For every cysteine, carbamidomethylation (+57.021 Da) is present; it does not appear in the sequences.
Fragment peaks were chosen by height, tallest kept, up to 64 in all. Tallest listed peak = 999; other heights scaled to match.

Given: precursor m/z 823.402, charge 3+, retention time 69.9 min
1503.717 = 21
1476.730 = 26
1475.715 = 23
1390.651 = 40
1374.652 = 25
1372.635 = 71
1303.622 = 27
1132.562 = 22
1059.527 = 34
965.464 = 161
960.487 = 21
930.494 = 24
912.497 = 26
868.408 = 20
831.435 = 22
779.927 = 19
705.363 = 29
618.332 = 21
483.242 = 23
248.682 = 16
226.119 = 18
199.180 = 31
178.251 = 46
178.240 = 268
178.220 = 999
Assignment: EVTRPFTVEEDSIPYQQGASSK
Estimated probability: 0.90
Mods: none
Intensity explained: 24%
Bond coverage: 8 of 21
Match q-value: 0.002
Annotated peaks:
y9^2	483.24
y7	705.36
b7	831.44
y8	868.41
b8-H2O	912.50
b8	930.49
y9	965.46
b9	1059.53
b11	1303.62
b12-H2O	1372.64
b12	1390.65
b13	1503.72

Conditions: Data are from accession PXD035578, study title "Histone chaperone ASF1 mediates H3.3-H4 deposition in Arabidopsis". The sample analysed here came from Arabidopsis thaliana. Sample details: strain: Col-0; method: IP-MS, 140 min gradient, Orbitrap. Proteins were cut into peptides with trypsin. MS2 fragmentation method: HCD.